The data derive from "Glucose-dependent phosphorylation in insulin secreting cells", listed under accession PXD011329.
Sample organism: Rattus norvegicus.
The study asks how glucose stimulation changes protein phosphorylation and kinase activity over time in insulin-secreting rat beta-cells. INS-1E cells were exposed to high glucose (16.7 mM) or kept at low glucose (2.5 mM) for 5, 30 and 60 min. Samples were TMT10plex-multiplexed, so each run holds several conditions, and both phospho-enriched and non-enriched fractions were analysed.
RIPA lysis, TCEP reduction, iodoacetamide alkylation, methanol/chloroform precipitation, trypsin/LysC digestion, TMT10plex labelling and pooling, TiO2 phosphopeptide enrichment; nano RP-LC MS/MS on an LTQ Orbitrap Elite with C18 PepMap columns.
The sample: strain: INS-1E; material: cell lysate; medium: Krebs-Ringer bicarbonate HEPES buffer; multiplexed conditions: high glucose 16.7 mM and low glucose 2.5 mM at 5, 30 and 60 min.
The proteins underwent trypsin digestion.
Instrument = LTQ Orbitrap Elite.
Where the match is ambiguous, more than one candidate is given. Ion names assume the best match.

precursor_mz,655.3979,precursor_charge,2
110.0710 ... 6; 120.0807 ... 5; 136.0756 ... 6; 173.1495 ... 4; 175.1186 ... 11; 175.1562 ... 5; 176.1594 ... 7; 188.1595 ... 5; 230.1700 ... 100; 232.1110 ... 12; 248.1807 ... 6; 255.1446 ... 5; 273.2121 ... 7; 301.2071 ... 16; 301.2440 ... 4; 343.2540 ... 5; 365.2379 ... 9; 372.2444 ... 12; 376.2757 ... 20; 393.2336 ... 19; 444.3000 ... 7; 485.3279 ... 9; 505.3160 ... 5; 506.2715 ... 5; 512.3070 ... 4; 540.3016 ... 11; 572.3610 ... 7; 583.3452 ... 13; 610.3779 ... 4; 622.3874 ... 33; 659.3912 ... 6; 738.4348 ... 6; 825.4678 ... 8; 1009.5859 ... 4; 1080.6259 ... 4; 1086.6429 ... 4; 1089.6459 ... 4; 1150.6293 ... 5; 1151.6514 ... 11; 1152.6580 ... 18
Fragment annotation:
376.2757 → y_1 +K[+229.1629]
738.4348 → y_4 +SFQ
825.4678 → y_5 +S
1009.5859 → y_7 +AL
301.2071 → b_1 +[+229.1629]-A
372.2444 → b_2 +A
485.3279 → b_3 +L
572.3610 → b_4 +S
659.3912 → b_5 +S
273.2121 → a_1
120.0807 → F immonium
230.1700 → cleaved tag
Potential peptides:
1) [+229.1629]-AALSSFQK[+229.1629] (confidence 99%)
Modified residues: a TMT 6/10/11-plex tag on the N-terminus and a TMT 6/10/11-plex tag on K8
Elemental formula: C54[13C]8H102N12[15N]2O16
Calculated mass: 1308.7807 Da
Error: +0.4 ppm
Intensity explained: 47%
Bonds covered: 6 of 7
From protein: COP9 signalosome complex subunit 2 (Cops2, P61203)
Residues: 49-56
Order not shown by the fragments: F6-Q7